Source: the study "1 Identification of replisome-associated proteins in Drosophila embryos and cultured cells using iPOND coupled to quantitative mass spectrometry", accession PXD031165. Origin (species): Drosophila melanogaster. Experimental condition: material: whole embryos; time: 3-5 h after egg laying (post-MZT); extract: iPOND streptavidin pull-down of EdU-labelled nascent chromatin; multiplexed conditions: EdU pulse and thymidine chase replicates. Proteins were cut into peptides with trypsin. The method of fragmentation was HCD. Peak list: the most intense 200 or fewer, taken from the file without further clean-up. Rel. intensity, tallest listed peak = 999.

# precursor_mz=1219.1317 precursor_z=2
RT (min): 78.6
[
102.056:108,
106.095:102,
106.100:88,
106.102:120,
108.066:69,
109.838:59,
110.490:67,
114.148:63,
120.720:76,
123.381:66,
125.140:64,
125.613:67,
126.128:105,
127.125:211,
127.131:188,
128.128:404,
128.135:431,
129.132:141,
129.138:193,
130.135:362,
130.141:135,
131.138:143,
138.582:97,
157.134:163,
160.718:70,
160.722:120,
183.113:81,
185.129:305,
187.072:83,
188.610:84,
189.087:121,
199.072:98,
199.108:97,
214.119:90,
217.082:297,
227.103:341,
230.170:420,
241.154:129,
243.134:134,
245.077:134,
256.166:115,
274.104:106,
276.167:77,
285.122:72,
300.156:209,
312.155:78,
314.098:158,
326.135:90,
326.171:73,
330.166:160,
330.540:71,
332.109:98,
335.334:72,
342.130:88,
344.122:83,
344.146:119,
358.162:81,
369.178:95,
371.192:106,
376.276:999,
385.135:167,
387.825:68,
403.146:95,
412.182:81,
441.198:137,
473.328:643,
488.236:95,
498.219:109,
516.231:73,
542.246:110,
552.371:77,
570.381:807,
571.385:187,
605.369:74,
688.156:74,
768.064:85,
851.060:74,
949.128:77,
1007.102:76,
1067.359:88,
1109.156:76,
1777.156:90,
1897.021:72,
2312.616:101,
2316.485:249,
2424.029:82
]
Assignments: 102.06 = imm. E | 126.13 = reporter ion | 127.13 = reporter ion | 127.13 = reporter ion | 128.13 = reporter ion | 128.14 = reporter ion | 129.13 = reporter ion | 129.14 = reporter ion | 130.14 = reporter ion | 130.14 = reporter ion | 131.14 = reporter ion | 157.13 = a2 | 185.13 = b2 | 214.12 = int(AAA) | 230.17 = intact tag | 256.17 = int(IAA) | 274.10 = int(ADS) | 300.16 = b3 | 312.16 = int(SEI-H2O) | 314.10 = int(DSE-H2O) | 326.14 = int(EVD-H2O) | 326.17 = int(PEV) | 330.17 = int(SEI) | 332.11 = int(DSE) | 342.13 = int(DEP) | 344.15 = int(EVD) | 358.16 = int(LDE) | 369.18 = b4-H2O | 371.19 = int(AALD) | 376.28 = y1 | 403.15 = int(ADSE) | 441.20 = int(PEVD) | 473.33 = y2 | 488.24 = a5 | 498.22 = b5-H2O | 516.23 = b5 | 552.37 = y3-H2O | 570.38 = y3 | 571.39 = y3 M+1
Candidates:
#1 LADSEIAAALDEPEVDEVPPK(+229.16) - high
Matched intensity: 63%
Protein's organism: Drosophila melanogaster
Order not shown by the fragments: L1-A2, S4-E5, I6-V18